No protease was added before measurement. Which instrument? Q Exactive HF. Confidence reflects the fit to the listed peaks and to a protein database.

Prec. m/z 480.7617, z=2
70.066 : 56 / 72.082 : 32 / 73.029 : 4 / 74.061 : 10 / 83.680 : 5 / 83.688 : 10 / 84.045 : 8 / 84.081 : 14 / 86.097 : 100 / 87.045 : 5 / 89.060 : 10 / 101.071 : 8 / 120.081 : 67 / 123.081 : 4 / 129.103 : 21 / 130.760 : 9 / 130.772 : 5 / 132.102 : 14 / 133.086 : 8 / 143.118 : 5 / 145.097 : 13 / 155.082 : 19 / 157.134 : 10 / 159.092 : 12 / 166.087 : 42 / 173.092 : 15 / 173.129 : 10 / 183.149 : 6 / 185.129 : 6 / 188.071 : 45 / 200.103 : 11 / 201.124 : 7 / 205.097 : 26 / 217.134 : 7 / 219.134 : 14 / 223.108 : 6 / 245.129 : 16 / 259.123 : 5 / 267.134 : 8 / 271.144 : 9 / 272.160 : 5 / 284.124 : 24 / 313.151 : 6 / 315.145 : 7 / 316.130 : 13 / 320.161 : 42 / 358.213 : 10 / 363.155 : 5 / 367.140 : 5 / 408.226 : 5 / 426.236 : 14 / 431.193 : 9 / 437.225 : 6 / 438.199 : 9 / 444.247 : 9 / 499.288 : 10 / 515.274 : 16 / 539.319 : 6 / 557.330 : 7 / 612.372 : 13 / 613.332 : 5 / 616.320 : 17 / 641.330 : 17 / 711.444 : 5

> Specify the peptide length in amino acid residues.
Residues: 9.

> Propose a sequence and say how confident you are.
1. TALSAIAQW	0.99

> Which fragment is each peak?
74.061 [a1] | 84.045 [Q-NH3 immonium] | 86.097 [L/I immonium] | 101.071 [Q immonium] | 145.097 [a2] | 155.082 [b2-H2O] | 159.092 [W immonium] | 173.092 [b2] | 205.097 [y1] | 272.160 [internal-ALS] | 315.145 [y2-H2O] | 316.130 [y2-NH3] | 426.236 [b5-H2O] | 444.247 [b5] | 539.319 [b6-H2O] | 557.330 [b6]

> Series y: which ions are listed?
y1.

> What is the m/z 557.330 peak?
m/z 557.330 corresponds to b6, i.e. the first 6 residues (TALSAI), charge 1+.